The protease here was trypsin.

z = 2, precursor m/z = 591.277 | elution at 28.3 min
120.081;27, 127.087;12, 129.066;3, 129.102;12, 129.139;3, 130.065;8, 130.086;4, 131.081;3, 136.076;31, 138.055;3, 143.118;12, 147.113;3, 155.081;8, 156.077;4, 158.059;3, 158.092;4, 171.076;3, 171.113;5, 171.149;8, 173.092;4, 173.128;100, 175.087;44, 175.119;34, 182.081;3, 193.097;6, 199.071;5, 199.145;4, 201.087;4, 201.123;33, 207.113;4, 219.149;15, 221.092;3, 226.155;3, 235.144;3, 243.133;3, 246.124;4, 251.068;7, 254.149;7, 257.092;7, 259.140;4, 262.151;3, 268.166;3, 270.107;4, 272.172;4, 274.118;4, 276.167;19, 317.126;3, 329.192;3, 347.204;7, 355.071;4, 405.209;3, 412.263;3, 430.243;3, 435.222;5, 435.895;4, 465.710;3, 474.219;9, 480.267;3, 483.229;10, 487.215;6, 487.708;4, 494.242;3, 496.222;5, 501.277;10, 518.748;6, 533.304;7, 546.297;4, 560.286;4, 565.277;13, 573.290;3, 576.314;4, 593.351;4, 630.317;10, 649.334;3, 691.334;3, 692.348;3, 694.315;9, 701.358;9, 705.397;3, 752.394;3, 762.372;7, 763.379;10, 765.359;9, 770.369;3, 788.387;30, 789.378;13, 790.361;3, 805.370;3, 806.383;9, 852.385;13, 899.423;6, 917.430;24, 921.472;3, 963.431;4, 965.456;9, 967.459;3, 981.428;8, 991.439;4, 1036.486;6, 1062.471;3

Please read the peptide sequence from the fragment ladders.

Precursor m/z 591.277 at 2+ works out to 1180.539 Da neutral mass.

y-ion series, C-terminus onward, starting at 19.018 (water plus a proton):
y1 175.119: +156.101 = R
y2 276.167: +101.048 = T
y3 347.204: +71.037 = A
y4 494.242: +147.038 = M(+15.99)
y5 565.277: +71.035 = A
y6 694.315: +129.038 = E
y7 765.359: +71.044 = A
y8 852.385: +87.026 = S
y9 981.428: +129.043 = E
Taking the last y ion from MH+ leaves 200.12 = a gap consistent with L/I + S, or T + V

Reading, N- to C-terminus: [gap 200.12]ESAEAM[Oxidation]ATR (unresolved stretches are given as masses).

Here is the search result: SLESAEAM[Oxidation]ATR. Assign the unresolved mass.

- SL: calculated 200.116, observed 200.12
The peptide's calculated mass is 1180.539 Da.

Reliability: 99%
Annotated peaks: 158.092 -> y1-NH3+, 173.128 -> a2+, 175.119 -> y1+, 201.123 -> b2+, 259.140 -> y2-NH3+, 276.167 -> y2+, 329.192 -> y3-H2O+, 347.204 -> y3+, 430.243 -> y4-CH4SO+, 494.242 -> y4+, 501.277 -> y5-CH4SO+, 565.277 -> y5+, 630.317 -> y6-CH4SO+, 694.315 -> y6+, 701.358 -> y7-CH4SO+, 765.359 -> y7+, 788.387 -> y8-CH4SO+, 852.385 -> y8+, 917.430 -> y9-CH4SO+, 963.431 -> y9-H2O+, 981.428 -> y9+